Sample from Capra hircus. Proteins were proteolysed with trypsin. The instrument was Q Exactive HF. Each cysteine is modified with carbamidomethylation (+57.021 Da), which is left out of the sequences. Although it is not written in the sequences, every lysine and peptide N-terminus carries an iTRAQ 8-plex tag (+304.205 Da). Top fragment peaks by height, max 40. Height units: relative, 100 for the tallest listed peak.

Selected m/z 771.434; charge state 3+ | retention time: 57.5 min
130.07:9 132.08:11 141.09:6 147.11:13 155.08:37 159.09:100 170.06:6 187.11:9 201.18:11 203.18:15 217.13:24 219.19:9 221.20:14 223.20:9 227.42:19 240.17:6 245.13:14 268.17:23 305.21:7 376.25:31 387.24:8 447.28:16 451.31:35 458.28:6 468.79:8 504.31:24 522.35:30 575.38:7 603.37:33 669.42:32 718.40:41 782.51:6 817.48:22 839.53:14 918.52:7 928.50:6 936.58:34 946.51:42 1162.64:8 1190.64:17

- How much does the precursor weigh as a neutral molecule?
  It is 2311.280 Da, since (m/z − 1.00728) × 3 gives that value.

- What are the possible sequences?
  AAGVN(deam)VEPFWPGLFAK (prob. 99%)

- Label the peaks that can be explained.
  int PG 155.08 | immonium W 159.09 | int PF-CO 217.13 | int PF 245.13 | int PGL 268.17 | intact tag 305.21 | b1 376.25 | b2 447.28 | y1 451.31 | y6(2+) 468.79 | b3 504.31 | y2 522.35 | a4 575.38 | b4 603.37 | y3 669.42 | b5 718.40 | y4 782.51 | b6 817.48 | y5 839.53 | a7 918.52 | b7-H2O 928.50 | y6 936.58 | b7 946.51 | a9 1162.64 | b9 1190.64

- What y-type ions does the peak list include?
  y1, y2, y3, y4, y5 and y6.